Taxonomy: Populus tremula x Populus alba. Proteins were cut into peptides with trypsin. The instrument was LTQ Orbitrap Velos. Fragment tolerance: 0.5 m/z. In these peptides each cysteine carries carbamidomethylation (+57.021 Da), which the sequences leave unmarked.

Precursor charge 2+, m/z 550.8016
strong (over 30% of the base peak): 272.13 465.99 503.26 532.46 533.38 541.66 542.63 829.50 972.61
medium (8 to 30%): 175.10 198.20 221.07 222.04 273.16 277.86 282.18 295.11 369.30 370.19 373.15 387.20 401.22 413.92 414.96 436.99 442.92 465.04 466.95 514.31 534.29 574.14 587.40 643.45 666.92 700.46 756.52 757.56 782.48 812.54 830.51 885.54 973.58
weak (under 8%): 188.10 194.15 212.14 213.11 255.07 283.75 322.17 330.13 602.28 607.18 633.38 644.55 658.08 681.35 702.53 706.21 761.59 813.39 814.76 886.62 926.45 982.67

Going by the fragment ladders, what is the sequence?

Precursor: m/z 550.8016; charge: 2+; neutral mass: 1099.589 Da.

Stepping through the y ions from the C-terminus, beginning from water plus a proton (19.018):
y1 175.10: +156.08 = R
y2 272.13: +97.03 = P
y3 401.22: +129.09 = E
y4 514.31: +113.09 = L/I
y5 643.45: +129.14 = E
y6 756.52: +113.07 = L/I
y7 885.54: +129.02 = E
y8 972.61: +87.07 = S
Intact peptide (MH+) less the final y ion: 127.99 = K/Q

The b series is read from the N-terminus and starts from a proton (1.007):
b? 587.40: +586.39 = a gap that this step does not resolve
b? 700.46: +113.06 = L/I
b? 829.50: +129.04 = E
b? 926.45: +96.95 = P
Last b -> MH+ - H2O (whole peptide): 156.14 = R

Calculated mass 1099.587 Da; matched peptide KSELEIEPR. Note that the steps do not separate L from I or K from Q.

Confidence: very high
Identified fragments: y1 (175.10); y2 (272.13); y3 (401.22); y4 (514.31); y5 (643.45); y5 2+ (322.17); y6 (756.52); y7 (885.54); y8 (972.61); b5 (587.40); b6 (700.46); b7 (829.50); b8 (926.45); b2-H2O (198.20); b7-NH3 (812.54); a2 (188.10); parent-H2O 2+ (541.66); y5 M+1 (644.55); y6 M+1 (757.56); b7-NH3 M+1 (813.39); b7 M+1 (830.51); y7 M+1 (886.62); y8 M+1 (973.58)